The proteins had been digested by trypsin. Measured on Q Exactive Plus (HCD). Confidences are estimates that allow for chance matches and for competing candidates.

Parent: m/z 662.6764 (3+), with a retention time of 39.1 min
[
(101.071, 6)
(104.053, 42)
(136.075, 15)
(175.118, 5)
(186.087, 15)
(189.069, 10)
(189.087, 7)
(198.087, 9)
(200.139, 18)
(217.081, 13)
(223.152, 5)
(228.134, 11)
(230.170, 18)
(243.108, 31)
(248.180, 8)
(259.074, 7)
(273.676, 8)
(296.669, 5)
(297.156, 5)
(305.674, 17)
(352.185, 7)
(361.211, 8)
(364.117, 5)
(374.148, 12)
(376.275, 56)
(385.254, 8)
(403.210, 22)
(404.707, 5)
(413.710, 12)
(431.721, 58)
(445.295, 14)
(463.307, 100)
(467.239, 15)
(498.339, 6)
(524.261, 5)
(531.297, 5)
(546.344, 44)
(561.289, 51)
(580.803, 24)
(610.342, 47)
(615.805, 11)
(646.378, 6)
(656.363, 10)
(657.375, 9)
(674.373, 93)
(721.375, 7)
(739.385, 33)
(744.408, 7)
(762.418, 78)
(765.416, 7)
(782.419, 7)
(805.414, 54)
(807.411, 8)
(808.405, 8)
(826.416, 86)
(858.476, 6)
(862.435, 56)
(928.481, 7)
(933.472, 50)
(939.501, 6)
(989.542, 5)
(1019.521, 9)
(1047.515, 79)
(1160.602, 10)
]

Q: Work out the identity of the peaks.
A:
104.053	imm M
186.087	internal AN
189.069	internal MG
189.087	internal SE-CO
200.139	internal NI-CO
217.081	internal SE
223.152	y2-H2O²⁺
228.134	internal NI
230.170	intact tag
243.108	internal GAN
273.676	y3-CH4SO²⁺
296.669	y3-H2O²⁺
305.674	y3²⁺
361.211	b1
364.117	internal SEM(+15.99)
374.148	internal MGAN
376.275	y1
404.707	y5-H2O²⁺
413.710	y5²⁺
445.295	y2-H2O
463.307	y2
546.344	y3-CH4SO
561.289	b3
610.342	y3
646.378	a4
656.363	b4-H2O
674.373	b4
721.375	y4-H2O
739.385	y4
762.418	y5-CH4SO
805.414	b5
808.405	y5-H2O
826.416	y5
862.435	b6
933.472	b7
939.501	y6
989.542	y7-CH4SO
1019.521	a8
1047.515	b8
1160.602	b9

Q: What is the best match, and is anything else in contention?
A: (+229.16)-MAEIMGANISEM(+15.99)SK(+229.16)
P(correct): 0.99
Competing matches: n/a

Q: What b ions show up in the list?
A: b1, b3, b4, b5, b6, b7, b8 and b9.

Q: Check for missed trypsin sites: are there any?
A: It has none.

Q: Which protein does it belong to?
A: Iron-containing alcohol dehydrogenase (DQK91_21595, A0A6P1Z9T4), residues 307 to 320.